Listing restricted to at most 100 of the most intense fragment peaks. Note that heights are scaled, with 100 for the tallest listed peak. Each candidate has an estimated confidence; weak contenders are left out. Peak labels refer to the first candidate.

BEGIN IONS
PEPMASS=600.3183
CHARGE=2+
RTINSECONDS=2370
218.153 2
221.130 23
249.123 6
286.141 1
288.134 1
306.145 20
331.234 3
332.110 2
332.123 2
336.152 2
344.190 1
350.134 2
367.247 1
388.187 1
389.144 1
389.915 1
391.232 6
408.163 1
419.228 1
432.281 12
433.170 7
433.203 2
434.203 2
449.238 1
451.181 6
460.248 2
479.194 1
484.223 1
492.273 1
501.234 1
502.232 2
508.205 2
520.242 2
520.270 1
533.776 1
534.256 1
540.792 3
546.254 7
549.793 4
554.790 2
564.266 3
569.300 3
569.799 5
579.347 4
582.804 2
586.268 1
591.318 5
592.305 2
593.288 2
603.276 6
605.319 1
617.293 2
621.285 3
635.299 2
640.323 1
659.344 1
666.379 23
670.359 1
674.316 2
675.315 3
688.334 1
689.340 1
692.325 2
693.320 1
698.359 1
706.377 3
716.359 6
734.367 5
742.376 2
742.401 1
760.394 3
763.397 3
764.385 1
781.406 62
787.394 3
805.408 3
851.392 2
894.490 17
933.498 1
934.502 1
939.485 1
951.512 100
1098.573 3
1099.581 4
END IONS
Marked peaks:
218.153  y2 +AK
331.234  y3 +L
432.281  y4 +T
579.347  y5 +F
666.379  y6 +S
781.406  y7 +D
894.490  y8 +I
951.512  y9 +G
1098.573  y10 +F
549.793  y10^2+
249.123  b2 +TF
306.145  b3 +G
419.228  b4 +I
534.256  b5 +D
621.285  b6 +S
763.397  y7-H2O
764.385  y7-NH3
933.498  y9-H2O
540.792  y10-H2O^2+
288.134  b3-H2O
603.276  b6-H2O
851.392  b8-H2O
221.130  a2
391.232  a4
593.288  a6
591.318  p-H2O^2+
286.141  int GID
332.123  int DSF-H2O
336.152  int SFT
350.134  int DSF
449.238  int SFTL
451.181  int DSFT
934.502  y9-H2O M+1
Possible identities:
- TFGIDSFTLAK: confident, 99%
Modifications: none
Chemical formula: C56H86N12O17
Calculated monoisotopic mass: 1198.6234 Da
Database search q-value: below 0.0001

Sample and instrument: Biological source: Flavobacterium sp. F52. Recorded for this sample: strain: DSM2064 (UW101); material: whole cells; medium: minimal A medium with glucose. For digestion, trypsin was used. Source instrument: Orbitrap Fusion.